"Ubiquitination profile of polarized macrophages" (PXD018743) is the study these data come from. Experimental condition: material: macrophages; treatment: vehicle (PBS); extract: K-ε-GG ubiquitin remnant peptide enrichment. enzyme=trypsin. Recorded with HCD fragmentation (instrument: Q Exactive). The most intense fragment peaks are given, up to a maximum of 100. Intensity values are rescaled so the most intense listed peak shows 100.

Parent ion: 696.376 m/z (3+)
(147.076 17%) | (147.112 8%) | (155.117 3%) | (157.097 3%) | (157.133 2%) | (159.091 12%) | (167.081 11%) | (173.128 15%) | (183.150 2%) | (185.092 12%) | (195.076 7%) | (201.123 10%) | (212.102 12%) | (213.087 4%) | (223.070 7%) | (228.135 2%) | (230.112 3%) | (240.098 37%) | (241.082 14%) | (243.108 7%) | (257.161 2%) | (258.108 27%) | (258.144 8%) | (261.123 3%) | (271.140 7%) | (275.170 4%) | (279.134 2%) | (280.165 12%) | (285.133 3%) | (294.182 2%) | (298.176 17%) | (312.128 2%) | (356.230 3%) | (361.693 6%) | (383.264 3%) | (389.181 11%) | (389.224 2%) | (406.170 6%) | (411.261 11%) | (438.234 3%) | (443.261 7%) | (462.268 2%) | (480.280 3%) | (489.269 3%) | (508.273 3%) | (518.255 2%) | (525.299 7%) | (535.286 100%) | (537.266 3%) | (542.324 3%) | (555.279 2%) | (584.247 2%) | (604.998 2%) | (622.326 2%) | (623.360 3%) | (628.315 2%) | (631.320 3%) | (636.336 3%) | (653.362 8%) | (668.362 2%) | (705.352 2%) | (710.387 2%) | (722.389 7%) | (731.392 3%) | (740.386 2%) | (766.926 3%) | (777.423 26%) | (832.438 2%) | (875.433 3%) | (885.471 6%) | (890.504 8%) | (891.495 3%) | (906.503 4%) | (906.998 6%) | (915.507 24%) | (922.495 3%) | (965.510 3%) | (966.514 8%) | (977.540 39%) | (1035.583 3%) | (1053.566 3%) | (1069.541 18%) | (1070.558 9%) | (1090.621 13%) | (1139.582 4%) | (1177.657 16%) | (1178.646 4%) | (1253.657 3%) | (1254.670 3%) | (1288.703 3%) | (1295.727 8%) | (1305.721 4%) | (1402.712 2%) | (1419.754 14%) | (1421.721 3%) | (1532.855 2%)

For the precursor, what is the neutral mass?
Result 2086.106 Da; calc: (m/z − 1.00728) × 3.

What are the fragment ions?
147.112 → y1
157.097 → int(PS-28)
167.081 → int(PS-18)
173.128 → int(SL-28)
185.092 → int(PS)
201.123 → int(SL)
228.135 → int(LN)
230.112 → a2
240.098 → b2-18
241.082 → b2-17
243.108 → int(NQ)
257.161 → y2-18
258.108 → b2
258.144 → y2-17
261.123 → int(PY)
275.170 → y2
280.165 → int(PSL-18)
298.176 → int(PSL)
356.230 → int(LK(gg))
389.181 → int(PYQ)
411.261 → int(PSLL)
438.234 → y3
443.261 → int(SLK(gg))
489.269 → y7(2+)
518.255 → y4-17
525.299 → int(PSLLN)
535.286 → y4
537.266 → b5-18
555.279 → b5
631.320 → int(K(gg)PYQ)
653.362 → y10(2+)
668.362 → b6
710.387 → y11(2+)
766.926 → y12(2+)
777.423 → y5
890.504 → y6
906.503 → y15-18(2+)
906.998 → y15-17(2+)
915.507 → y15(2+)
977.540 → y7
1090.621 → y8
1177.657 → y9
1288.703 → y10-17
1305.721 → y10
1419.754 → y11
1532.855 → y12

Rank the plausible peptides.
  EQPSLLNQSLSLK(gg)PYQK [near certain, 99%]

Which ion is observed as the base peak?
The peak at m/z 535.286 is assigned to y4, which represents the last 4 residues (PYQK), charge 1+.